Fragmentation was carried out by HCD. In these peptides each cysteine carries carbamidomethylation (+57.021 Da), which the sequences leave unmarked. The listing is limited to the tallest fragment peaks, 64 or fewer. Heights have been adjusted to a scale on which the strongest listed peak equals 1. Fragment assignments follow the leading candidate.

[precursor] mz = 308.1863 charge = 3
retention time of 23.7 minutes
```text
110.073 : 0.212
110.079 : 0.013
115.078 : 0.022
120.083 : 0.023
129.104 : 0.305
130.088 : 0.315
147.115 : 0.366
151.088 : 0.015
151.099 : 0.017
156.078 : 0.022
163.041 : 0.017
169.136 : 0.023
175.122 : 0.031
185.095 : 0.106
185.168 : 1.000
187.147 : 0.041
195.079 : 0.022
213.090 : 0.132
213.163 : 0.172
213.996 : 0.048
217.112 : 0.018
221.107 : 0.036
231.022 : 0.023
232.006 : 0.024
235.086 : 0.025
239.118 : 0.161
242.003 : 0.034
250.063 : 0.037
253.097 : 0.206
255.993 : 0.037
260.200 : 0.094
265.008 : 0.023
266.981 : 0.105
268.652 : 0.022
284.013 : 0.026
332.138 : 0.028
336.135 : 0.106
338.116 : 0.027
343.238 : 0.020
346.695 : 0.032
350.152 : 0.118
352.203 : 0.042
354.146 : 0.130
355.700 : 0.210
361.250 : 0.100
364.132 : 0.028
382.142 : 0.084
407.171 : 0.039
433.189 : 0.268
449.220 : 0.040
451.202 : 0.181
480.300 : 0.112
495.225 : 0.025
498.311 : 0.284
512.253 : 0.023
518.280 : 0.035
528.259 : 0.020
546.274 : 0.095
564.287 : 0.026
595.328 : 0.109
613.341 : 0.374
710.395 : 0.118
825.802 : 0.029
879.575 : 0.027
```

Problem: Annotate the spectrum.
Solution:
- y1 +K, 147.12
- y2 +I, 260.20
- y3 +T, 361.25
- y4 +H, 498.31
- y5 +D, 613.34
- y6 +P, 710.40
- y6++, 355.70
- b2 +LV, 213.16
- y1-H2O, 129.10
- y1-NH3, 130.09
- y3-H2O, 343.24
- y4-H2O, 480.30
- y5-H2O, 595.33
- y6-H2O++, 346.70
- a2, 185.17
- int(PD-CO), 185.10
- int(PD), 213.09
- int(HT-H2O), 221.11
- int(HT), 239.12
- int(DH), 253.10
- int(DHT-H2O), 336.14
- int(PDH), 350.15
- int(HTI), 352.20
- int(DHT), 354.15
- int(VPDH), 449.22
- int(PDHT), 451.20
- int(PDHTI), 564.29
- Imm-H, 110.07

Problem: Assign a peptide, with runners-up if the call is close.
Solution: LVPDHTIK
How sure: near certain
Not ruled out: none found

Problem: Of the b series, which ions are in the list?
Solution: b2.

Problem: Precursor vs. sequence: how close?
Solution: Theoretical m/z = 308.1834, thus error = +9.4 ppm.

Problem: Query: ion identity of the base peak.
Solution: That's a2 at m/z 185.168, in other words the first 2 residues (LV), charge 1+, minus CO.